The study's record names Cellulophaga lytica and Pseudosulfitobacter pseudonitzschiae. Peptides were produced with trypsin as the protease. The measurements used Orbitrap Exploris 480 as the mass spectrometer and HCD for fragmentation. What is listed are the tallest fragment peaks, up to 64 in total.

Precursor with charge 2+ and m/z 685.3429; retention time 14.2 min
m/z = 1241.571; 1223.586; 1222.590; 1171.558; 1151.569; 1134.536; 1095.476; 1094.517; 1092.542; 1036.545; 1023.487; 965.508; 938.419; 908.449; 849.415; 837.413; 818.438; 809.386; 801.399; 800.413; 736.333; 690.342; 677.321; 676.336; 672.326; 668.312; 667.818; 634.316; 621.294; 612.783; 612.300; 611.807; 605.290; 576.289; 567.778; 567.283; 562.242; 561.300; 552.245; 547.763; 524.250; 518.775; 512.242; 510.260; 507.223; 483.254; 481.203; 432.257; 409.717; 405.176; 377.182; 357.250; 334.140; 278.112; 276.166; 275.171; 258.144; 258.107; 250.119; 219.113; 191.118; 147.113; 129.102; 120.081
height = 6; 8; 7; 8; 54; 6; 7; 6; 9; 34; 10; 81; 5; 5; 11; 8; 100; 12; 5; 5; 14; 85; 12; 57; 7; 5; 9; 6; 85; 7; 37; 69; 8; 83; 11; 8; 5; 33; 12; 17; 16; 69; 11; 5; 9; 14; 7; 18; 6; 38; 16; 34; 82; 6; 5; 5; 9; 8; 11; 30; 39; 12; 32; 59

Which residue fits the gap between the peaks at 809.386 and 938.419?
Delta = 129.033; match: glutamate (E) (residue mass 129.043).

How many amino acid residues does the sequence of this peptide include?
A total of 11 residues.

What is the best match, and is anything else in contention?
FADAFKEEREK, near certain, 99%

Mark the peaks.
Imm-F (120.08), y1-18 (129.10), y1 (147.11), a2 (191.12), b2 (219.11), ADA internal (258.11), y2-18 (258.14), b3 (334.14), a4 (377.18), b4 (405.18), y3 (432.26), y7(2+) (483.25), y8-17(2+) (510.26), y8(2+) (518.78), a5 (524.25), b9(2+) (547.76), b5 (552.25), y4 (561.30), y9-18(2+) (567.28), y9-17(2+) (567.78), y9(2+) (576.29), y10(2+) (611.81), y5-18 (672.33), precursor-18(2+) (676.34), y5 (690.34), b7 (809.39), y6 (818.44), b8 (938.42), y7 (965.51), y8 (1036.55), y9-17 (1134.54), y9 (1151.57)
Another precursor seems to contribute: NYDKLMSQDQK/2 at m/z 685.32, with y2 (275.17), b2 (278.11), y5 (605.29), b5 (634.32), y6 (736.33), y7 (849.42), y9 (1092.54), b9 (1095.48)